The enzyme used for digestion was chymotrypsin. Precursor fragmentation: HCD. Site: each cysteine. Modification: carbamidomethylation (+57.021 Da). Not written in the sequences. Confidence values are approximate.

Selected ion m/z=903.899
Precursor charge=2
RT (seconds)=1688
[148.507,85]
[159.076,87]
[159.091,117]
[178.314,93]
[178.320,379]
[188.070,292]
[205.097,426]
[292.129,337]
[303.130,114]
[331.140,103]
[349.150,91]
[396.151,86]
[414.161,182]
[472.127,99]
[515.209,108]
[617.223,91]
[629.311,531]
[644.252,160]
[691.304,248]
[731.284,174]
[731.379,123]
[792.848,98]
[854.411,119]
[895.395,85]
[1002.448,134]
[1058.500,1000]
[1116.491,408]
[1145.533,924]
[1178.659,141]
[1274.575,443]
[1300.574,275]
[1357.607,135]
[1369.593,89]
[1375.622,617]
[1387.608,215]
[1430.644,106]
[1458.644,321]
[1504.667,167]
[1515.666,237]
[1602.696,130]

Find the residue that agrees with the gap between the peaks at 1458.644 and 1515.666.
gap=57.022; residue=glycine (G); residue mass=57.021

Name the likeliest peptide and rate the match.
{"GTGSETESPRNPSSAGSW": 0.99}

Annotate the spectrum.
| m/z | ion |
|---|---|
| 159.076 | b2 |
| 159.091 | imm. W |
| 205.097 | y1 |
| 292.129 | y2 |
| 303.130 | b4 |
| 331.140 | y3-H2O |
| 349.150 | y3 |
| 414.161 | b5-H2O |
| 515.209 | b6-H2O |
| 644.252 | b7-H2O |
| 691.304 | y7 |
| 731.284 | b8-H2O |
| 792.848 | b17-H2O++ |
| 1002.448 | b10 |
| 1058.500 | y10 |
| 1116.491 | b11 |
| 1145.533 | y11 |
| 1274.575 | y12 |
| 1300.574 | b13 |
| 1357.607 | y13-H2O |
| 1369.593 | b14-H2O |
| 1375.622 | y13 |
| 1387.608 | b14 |
| 1430.644 | a15 |
| 1458.644 | b15 |
| 1504.667 | y14 |
| 1515.666 | b16 |
| 1602.696 | b17 |